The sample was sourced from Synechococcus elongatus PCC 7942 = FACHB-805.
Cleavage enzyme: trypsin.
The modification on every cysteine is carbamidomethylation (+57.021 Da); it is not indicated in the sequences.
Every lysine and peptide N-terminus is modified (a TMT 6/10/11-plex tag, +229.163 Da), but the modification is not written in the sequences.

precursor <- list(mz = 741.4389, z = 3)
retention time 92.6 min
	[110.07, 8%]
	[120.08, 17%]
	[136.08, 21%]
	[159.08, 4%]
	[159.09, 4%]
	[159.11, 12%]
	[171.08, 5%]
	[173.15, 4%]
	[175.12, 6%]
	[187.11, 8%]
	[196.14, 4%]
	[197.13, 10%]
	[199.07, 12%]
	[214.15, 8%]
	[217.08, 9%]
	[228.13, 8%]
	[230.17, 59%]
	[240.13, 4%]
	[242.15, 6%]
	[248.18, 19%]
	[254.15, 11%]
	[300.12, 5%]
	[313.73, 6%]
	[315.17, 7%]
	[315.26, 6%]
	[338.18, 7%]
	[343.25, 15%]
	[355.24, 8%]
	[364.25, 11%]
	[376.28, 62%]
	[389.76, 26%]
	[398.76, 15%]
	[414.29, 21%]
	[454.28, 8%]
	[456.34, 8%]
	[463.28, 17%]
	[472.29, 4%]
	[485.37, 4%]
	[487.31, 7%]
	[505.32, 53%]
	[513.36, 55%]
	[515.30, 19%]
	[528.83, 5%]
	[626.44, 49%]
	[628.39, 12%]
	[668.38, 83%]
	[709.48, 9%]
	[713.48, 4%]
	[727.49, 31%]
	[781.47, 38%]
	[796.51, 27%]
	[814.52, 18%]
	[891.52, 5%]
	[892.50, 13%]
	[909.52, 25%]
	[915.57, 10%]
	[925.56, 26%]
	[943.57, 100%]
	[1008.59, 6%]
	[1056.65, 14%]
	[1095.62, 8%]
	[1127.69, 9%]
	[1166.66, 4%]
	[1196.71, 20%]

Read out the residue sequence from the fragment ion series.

The precursor at m/z 741.4389 with charge 3+ has a neutral mass of 2221.295 Da.

y fragments, read from the C-terminus, starting with one water and one proton (19.018):
y1 376.28: +357.26 = K(+229.16)
y2 505.32: +129.04 = E
y3 668.38: +163.06 = Y
y4 781.47: +113.09 = L/I
y5 909.52: +128.05 = Q
y6 1008.59: +99.07 = V
y7 1095.62: +87.03 = S
y8 1166.66: +71.04 = A
Between the last y ion and the whole peptide (MH+): 1055.64 = an unread stretch

b-ion ladder, read starting at the N-terminus, from a single proton (1.007):
b1 343.25: +342.24 = L/I with the terminal +229.16
b2 414.29: +71.04 = A
b3 513.36: +99.07 = V
b4 626.44: +113.08 = L/I
b5 727.49: +101.05 = T
b6 814.52: +87.03 = S
b7 943.57: +129.05 = E
b8 1056.65: +113.08 = L/I
b9 1127.69: +71.04 = A

The peptide LAVLTSEIASVQLYEK is the match, with a theoretical mass of 2221.298 Da. The steps do not tell L from I, so the letters chosen there are not shown by the ladders.

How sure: almost certain, 99%
Annotated peaks:
136.08,imm Y
159.08,int. AS
159.11,int. SV-CO
187.11,int. SV
199.07,int. SE-H2O
214.15,int. QL-CO
217.08,int. SE
228.13,int. VQ
230.17,tag ion
242.15,int. QL
315.17,int. SVQ
315.26,a1
343.25,b1
376.28,y1
414.29,b2
485.37,a3
487.31,y2-H2O
505.32,y2
513.36,b3
626.44,b4
668.38,y3
709.48,b5-H2O
727.49,b5
781.47,y4
796.51,b6-H2O
814.52,b6
891.52,y5-H2O
892.50,y5-NH3
909.52,y5
915.57,a7
925.56,b7-H2O
943.57,b7
1008.59,y6
1056.65,b8
1095.62,y7
1127.69,b9
1166.66,y8
1196.71,b10-H2O